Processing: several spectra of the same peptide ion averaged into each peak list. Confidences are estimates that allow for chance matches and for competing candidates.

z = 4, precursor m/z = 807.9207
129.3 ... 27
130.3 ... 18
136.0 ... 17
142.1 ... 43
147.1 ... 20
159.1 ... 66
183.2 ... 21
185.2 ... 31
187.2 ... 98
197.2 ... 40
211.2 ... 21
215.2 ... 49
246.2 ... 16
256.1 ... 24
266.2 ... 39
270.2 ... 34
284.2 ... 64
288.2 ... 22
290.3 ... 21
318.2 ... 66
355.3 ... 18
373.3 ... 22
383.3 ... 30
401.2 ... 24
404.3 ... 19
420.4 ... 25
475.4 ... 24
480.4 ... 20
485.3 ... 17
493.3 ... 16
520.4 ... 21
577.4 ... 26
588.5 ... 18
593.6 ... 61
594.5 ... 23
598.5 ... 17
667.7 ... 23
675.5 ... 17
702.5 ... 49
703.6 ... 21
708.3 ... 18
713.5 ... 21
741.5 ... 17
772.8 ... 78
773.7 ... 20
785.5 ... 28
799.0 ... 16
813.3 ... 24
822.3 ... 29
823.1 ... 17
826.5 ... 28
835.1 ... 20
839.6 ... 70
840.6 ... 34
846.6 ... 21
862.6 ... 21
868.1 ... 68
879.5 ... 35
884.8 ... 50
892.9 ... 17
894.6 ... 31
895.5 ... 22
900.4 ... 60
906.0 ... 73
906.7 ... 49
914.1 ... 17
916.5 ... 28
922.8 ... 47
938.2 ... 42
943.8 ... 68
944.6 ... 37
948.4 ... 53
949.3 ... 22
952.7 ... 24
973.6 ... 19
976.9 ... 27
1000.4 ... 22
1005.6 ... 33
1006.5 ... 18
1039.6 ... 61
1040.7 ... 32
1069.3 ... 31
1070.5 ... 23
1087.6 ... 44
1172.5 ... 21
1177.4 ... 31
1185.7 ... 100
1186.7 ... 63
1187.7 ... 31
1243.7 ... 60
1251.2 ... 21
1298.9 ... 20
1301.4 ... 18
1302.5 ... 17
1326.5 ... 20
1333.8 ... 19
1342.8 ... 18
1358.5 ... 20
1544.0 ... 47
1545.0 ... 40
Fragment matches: 147.1: y1+ +K; 246.2: y2+ +V; 404.3: y4+ +GT; 475.4: y5+ +A; 588.5: y6+ +I; 702.5: y7+ +N; 839.6: y8+ +H; 420.4: y8++; 952.7: y9+ +L; 1039.6: y10+ +S; 520.4: y10++; 1186.7: y11+ +F; 1333.8: y12+ +F; 1544.0: y14+ +PL; 772.8: y14++; 822.3: y15++ +V; 879.5: y16++ +D; 1069.3: y19++ +ELH; 713.5: y19+++; 1177.4: y21++ +SE; 1301.4: y23++ +TM(ox); 868.1: y23+++; 1358.5: y24++ +N; 906.0: y24+++; 943.8: y25+++ +L; 1005.6: y27+++ +SV; 215.2: b2+ +IT; 401.2: b4+ +SV; 197.2: b2-H2O+; 284.2: b3-H2O+; 383.3: b4-H2O+; 187.2: a2+; 948.4: y17++ or b17++; 703.6: y7+ isotope; 840.6: y8+ isotope; 1040.7: y10+ isotope; 1187.7: y11+ isotope; 1545.0: y14+ isotope
Possible peptides: {"ITSVLNTM(ox)SEELHDVPLFFSLHNIAGTVK": "near certain, 99%"}
Matched intensity: 46% | Residues the ladder does not order: I1-T2, S3-V4, T7-M8, S9-E10, E11-H13, P16-L17, G26-T27

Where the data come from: The sample was sourced from Zea mays. Fragmented using HCD. Low-resolution MS/MS; allow 0.5 m/z on fragment masses.